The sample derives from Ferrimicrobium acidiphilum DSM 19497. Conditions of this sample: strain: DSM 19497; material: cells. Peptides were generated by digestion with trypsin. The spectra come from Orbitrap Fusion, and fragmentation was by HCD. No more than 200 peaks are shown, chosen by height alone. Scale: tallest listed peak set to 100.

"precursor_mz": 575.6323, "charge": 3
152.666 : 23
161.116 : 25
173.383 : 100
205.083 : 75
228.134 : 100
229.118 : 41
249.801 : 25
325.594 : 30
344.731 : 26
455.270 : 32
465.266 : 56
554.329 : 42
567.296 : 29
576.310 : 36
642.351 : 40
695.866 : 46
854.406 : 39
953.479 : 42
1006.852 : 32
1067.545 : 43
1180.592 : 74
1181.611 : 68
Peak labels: 205.083 y2, 228.134 b2, 455.270 b4, 554.329 b5, 1181.611 b10
Likeliest peptide: VQLNVEEVRNPELDA
Certainty: 85%
Alternative assignments: none close
Elemental formula: C73H121N21O27
Error: +0.6 ppm
Bond coverage: 5 of 14
Organism: Ferrimicrobium acidiphilum
Measured neutral mass: 1723.875 Da
Peptide ends: one end was not made by the enzyme
Stretches of unproven order: V1-Q2, L3-N4, E6-N10, P11-L13, D14-A15